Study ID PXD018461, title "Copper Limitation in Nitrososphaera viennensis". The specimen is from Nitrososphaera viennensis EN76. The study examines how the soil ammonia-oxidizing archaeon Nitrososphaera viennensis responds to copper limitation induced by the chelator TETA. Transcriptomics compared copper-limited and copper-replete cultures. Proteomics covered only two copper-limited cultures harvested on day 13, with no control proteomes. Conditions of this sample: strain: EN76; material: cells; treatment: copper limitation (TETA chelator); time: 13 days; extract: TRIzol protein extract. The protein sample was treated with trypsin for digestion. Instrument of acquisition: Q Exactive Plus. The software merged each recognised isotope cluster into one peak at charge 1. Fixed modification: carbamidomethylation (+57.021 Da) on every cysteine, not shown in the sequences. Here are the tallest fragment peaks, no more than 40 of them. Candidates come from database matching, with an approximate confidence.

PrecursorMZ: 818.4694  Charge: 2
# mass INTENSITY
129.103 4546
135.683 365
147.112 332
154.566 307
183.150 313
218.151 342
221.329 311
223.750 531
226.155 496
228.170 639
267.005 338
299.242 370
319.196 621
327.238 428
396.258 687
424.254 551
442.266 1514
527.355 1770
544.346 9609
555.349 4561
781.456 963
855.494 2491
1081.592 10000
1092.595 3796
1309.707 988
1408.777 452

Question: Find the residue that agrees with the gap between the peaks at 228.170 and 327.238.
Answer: The separation is 99.068, consistent with valine (V) at residue mass 99.068.

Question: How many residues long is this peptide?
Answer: Residues: 15.

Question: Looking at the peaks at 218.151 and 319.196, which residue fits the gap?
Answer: gap=101.045; residue=threonine (T); residue mass=101.048

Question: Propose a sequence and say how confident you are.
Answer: KVVDLPEPVDPKTAK
Confidence: confident

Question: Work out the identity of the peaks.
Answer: 129.103 y1-18; 147.112 y1; 218.151 y2; 226.155 int(PK); 228.170 b2; 299.242 a3; 319.196 y3; 327.238 b3; 424.254 b4-18; 442.266 b4; 527.355 a5; 544.346 y5; 555.349 b5; 781.456 b7; 855.494 y8; 1081.592 y10; 1092.595 b10; 1309.707 y12; 1408.777 y13

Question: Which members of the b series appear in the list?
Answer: b2, b3, b4, b5, b7 and b10.

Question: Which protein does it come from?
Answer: Heat shock protein Hsp20 (hsp20-4, A0A060HNB5), residues 152 to 166.